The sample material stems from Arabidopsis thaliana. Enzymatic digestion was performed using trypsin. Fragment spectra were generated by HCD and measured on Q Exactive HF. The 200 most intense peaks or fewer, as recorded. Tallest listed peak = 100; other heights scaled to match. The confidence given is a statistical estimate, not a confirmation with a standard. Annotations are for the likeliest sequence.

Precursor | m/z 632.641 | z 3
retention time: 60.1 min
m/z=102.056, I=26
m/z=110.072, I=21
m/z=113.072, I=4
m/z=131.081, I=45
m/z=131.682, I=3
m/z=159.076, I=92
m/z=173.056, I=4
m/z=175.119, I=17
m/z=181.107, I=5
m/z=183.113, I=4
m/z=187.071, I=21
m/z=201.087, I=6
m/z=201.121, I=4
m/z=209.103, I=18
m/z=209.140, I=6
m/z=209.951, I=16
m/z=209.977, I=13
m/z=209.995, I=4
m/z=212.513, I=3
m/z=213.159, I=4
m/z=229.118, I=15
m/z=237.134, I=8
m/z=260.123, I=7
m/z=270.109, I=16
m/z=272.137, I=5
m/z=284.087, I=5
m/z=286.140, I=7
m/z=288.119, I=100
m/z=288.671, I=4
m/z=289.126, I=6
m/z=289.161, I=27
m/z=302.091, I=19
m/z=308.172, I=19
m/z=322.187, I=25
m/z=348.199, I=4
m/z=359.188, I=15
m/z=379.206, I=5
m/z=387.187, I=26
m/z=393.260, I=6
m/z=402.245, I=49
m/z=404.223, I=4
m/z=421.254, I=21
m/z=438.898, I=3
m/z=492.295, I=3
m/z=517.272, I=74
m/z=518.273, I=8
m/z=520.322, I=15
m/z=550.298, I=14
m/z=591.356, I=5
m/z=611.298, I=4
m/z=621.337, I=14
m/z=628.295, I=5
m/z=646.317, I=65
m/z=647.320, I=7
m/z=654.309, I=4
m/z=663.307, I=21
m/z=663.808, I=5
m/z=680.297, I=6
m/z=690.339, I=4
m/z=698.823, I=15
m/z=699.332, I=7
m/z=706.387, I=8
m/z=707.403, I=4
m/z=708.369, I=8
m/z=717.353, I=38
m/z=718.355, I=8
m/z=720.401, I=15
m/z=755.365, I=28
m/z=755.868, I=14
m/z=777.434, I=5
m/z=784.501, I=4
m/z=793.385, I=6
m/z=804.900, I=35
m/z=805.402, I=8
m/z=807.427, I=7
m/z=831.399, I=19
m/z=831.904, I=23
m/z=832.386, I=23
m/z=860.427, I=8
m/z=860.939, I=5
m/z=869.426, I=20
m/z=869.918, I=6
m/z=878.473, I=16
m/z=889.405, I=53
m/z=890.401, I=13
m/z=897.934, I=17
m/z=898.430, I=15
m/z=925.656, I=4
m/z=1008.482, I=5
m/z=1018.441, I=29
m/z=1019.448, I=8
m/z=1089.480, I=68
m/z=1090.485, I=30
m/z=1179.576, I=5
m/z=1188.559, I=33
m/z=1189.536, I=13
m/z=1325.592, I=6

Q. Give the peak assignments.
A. 175.12 = y1, 289.16 = y2, 402.25 = y3, 517.27 = y4, 646.32 = y5, 717.35 = y6, 832.39 = y7, 889.41 = y8, 1018.44 = y9, 1089.48 = y10, 1188.56 = y11, 1325.59 = y12, 663.31 = y12++, 698.82 = y13++, 755.37 = y14++, 804.90 = y15++, 869.43 = y16++, 897.93 = y17++, 159.08 = b2, 288.12 = b3, 387.19 = b4, 708.37 = b7, 807.43 = b8, 404.22 = b8++, 878.47 = b9, 1179.58 = b12, 272.14 = y2-NH3, 628.30 = y5-H2O, 654.31 = y12-H2O++, 860.43 = y16-H2O++, 270.11 = b3-H2O, 131.08 = a2, 260.12 = a3, 173.06 = internal-GD, 181.11 = internal-AH-CO, 187.07 = internal-GE, 201.09 = internal-AE, 201.12 = internal-EV-CO, 209.10 = internal-AH, 209.14 = internal-HV-CO, 213.16 = internal-VI, 229.12 = internal-EV, 237.13 = internal-HV, 286.14 = internal-GEV, 308.17 = internal-AHV, 322.19 = internal-IAH, 379.21 = internal-AHVA, 421.25 = internal-VIAH, 102.06 = Imm-E, 110.07 = Imm-H, 518.27 = y4 isotope, 647.32 = y5 isotope, 663.81 = y12++ isotope, 718.36 = y6 isotope, 755.87 = y14++ isotope, 805.40 = y15++ isotope, 890.40 = y8 isotope, 898.43 = y17++ isotope, 1019.45 = y9 isotope, 1090.49 = y10 isotope

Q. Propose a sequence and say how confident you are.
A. TGEVIAHVAEGDAEDINR [almost certain]